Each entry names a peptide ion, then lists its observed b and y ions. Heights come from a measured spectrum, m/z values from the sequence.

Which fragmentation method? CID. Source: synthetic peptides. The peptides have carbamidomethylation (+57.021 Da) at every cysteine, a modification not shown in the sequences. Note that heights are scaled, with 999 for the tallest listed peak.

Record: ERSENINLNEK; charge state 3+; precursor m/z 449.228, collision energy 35
147.113 8 y1
187.095 5 b3 2+
251.616 10 b4 2+
252.145 76 y4 2+
276.155 28 y2
286.151 20 b2
308.638 35 b5 2+
309.166 179 y5 2+
365.180 571 b6 2+
365.708 571 y6 2+
373.183 21 b3
390.198 179 y3
422.201 214 b7 2+
422.730 214 y7 2+
478.743 139 b8 2+
487.251 34 y8 2+
502.226 177 b4
503.282 412 y4
530.767 86 y9 2+
535.765 32 b9 2+
600.286 139 b10 2+
608.818 36 y10 2+
616.269 291 b5
617.325 999 y5
729.353 81 b6
730.409 67 y6
843.396 15 b7
844.452 12 y7
956.480 1 b8
1060.527 3 y9
1070.522 1 b9

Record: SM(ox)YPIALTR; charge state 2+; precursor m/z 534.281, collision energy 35
175.119 31 y1
235.075 365 b2
276.167 113 y2
287.190 2 y5 2+
335.716 13 y6 2+
389.251 74 y3
398.138 447 b3
417.248 150 y7 2+
460.288 102 y4
490.765 35 y8 2+
495.191 23 b4
573.372 46 y5
608.275 42 b5
670.425 999 y6
679.312 44 b6
792.396 73 b7
833.488 711 y7
893.444 18 b8
980.523 1 y8

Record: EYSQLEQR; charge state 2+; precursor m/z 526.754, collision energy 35
175.119 131 y1
293.113 108 b2
303.178 745 y2
337.185 77 y5 2+
380.701 308 y6 2+
432.220 999 y3
462.233 64 y7 2+
545.304 782 y4
621.288 62 b5
673.363 132 y5
750.330 50 b6
760.395 351 y6
878.389 45 b7

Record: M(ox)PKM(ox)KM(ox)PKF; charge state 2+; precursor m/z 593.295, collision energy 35
245.095 49 b2
294.181 49 y2
373.190 111 b3
391.234 405 y3
398.182 37 b6 2+
407.204 72 y6 2+
446.708 266 b7 2+
471.251 999 y7 2+
510.756 920 b8 2+
519.777 354 y8 2+
520.226 354 b4
648.321 181 b5
666.364 63 y5
795.356 137 b6
813.400 139 y6
941.495 119 y7

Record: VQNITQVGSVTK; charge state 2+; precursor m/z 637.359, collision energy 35
228.134 242 b2
248.160 59 y2
342.177 210 b3
347.229 36 y3
410.232 28 y8 2+
434.261 139 y4
455.261 326 b4
466.774 2 y9 2+
491.282 445 y5
523.796 14 y10 2+
556.309 72 b5
587.825 122 y11 2+
590.351 234 y6
684.367 99 b6
718.409 171 y7
783.436 217 b7
819.457 999 y8
840.457 93 b8
927.489 44 b9
932.541 204 y9
1026.558 53 b10
1046.584 983 y10
1127.605 48 b11
1174.643 2 y11

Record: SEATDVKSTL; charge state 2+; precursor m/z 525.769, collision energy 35
217.082 556 b2
233.150 39 y2
274.176 1 y5 2+
288.119 221 b3
320.182 33 y3
366.182 3 b7 2+
382.213 6 y7 2+
389.167 148 b4
417.732 97 y8 2+
448.277 351 y4
460.222 93 b9 2+
482.253 15 y9 2+
504.194 156 b5
547.345 282 y5
603.262 197 b6
662.372 394 y6
731.357 54 b7
763.420 491 y7
818.389 66 b8
834.457 999 y8
919.437 236 b9
963.499 2 y9

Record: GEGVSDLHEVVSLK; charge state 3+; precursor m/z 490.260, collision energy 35
147.113 2 y1
187.071 183 b2
223.652 1 y4 2+
244.093 35 b3
260.197 1 y2
273.186 1 y5 2+
343.161 82 b4
347.229 5 y3
398.185 3 b8 2+
406.237 20 y7 2+
430.193 5 b5
446.297 9 y4
462.779 353 y8 2+
512.241 4 b10 2+
520.293 45 y9 2+
545.220 28 b6
545.366 28 y5
561.775 1 b11 2+
563.809 999 y10 2+
605.291 2 b12 2+
613.343 82 y11 2+
641.854 13 y12 2+
658.304 1 b7
661.833 5 b13 2+
674.408 27 y6
795.363 1 b8
811.467 4 y7
924.406 1 b9
924.551 1 y8
1023.474 1 b10
1039.578 1 y9
1122.543 1 b11
1126.610 1 y10
1209.575 1 b12

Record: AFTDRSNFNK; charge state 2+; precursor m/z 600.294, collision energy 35
219.113 94 b2
261.156 93 y2
320.160 29 b3
383.204 95 y6 2+
396.685 4 b7 2+
408.224 66 y3
435.187 52 b4
440.717 18 y7 2+
470.220 12 b8 2+
491.241 224 y8 2+
522.267 32 y4
527.241 31 b9 2+
564.775 124 y9 2+
591.289 999 b5
609.299 39 y5
678.321 47 b6
765.400 247 y6
792.363 205 b7
880.427 46 y7
939.432 419 b8
981.475 184 y8
1053.475 361 b9
1128.543 3 y9

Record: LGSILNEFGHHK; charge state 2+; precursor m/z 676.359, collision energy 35
258.145 172 b3
284.172 297 y2
371.229 214 b4
421.231 113 y3
478.252 265 y4
484.313 115 b5
491.249 100 y8 2+
534.777 163 b10 2+
547.791 238 y9 2+
591.307 662 y10 2+
598.356 119 b6
603.307 261 b11 2+
619.817 487 y11 2+
625.320 597 y5
727.398 96 b7
754.363 252 y6
868.406 999 y7
874.467 52 b8
931.488 38 b9
981.490 752 y8
1068.547 491 b10
1094.574 73 y9
1181.606 15 y10
1205.606 365 b11
1238.628 7 y11

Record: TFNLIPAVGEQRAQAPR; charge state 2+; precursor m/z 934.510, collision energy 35
272.172 46 y2
343.209 71 y3
363.166 380 b3
471.267 105 y4
476.250 416 b4
478.257 36 y8 2+
542.305 207 y5
556.302 73 y10 2+
589.334 136 b5
640.347 504 y12 2+
686.387 24 b6
696.889 219 y13 2+
698.406 21 y6
699.380 33 b13 2+
753.431 201 y14 2+
757.424 86 b7
763.410 52 b14 2+
810.452 297 y15 2+
826.464 524 y7
847.455 20 b16 2+
856.493 67 b8
883.987 139 y16 2+
913.514 708 b9
955.507 25 y8
1012.528 123 y9
1042.557 43 b10
1111.597 44 y10
1170.615 7 b11
1182.634 40 y11
1279.687 999 y12
1326.716 120 b12
1392.771 48 y13
1397.754 40 b13
1505.855 10 y14
1525.812 54 b14
1596.849 112 b15
1619.898 5 y15
1693.902 47 b16

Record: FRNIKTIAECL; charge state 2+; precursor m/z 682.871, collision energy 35
292.133 659 y2
304.177 68 b2
330.203 8 b5 2+
418.220 107 b3
421.175 130 y3
437.269 23 b7 2+
472.787 42 b8 2+
474.265 115 y8 2+
492.212 208 y4
531.287 392 y9 2+
531.304 392 b4
537.309 211 b9 2+
605.296 184 y5
609.337 44 y10 2+
617.324 505 b10 2+
659.399 999 b5
706.344 146 y6
760.446 180 b6
834.439 182 y7
873.531 860 b7
944.568 635 b8
947.523 28 y8
1061.566 62 y9
1073.610 771 b9
1217.667 4 y10

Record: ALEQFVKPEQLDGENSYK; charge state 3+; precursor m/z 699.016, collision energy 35
199.108 6 y3 2+
256.129 15 y4 2+
310.176 28 y2
314.171 105 b3
349.161 6 y6 2+
397.208 61 y3
406.675 66 y7 2+
442.230 104 b4
457.261 19 b8 2+
463.217 133 y8 2+
511.251 82 y4
521.782 30 b9 2+
527.246 102 y9 2+
585.811 123 b10 2+
589.298 332 b5
640.294 576 y5
642.353 227 b11 2+
688.366 575 b6
704.341 129 y12 2+
728.378 42 b13 2+
753.875 999 y13 2+
792.899 27 b14 2+
812.342 748 y7
816.461 120 b7
827.410 918 y14 2+
849.920 29 b15 2+
891.439 660 y15 2+
893.436 53 b16 2+
913.514 30 b8
925.426 263 y8
955.960 664 y16 2+
1012.502 23 y17 2+
1042.557 74 b9
1053.485 19 y9
1170.615 76 b10
1182.527 10 y10
1279.580 40 y11
1283.699 12 b11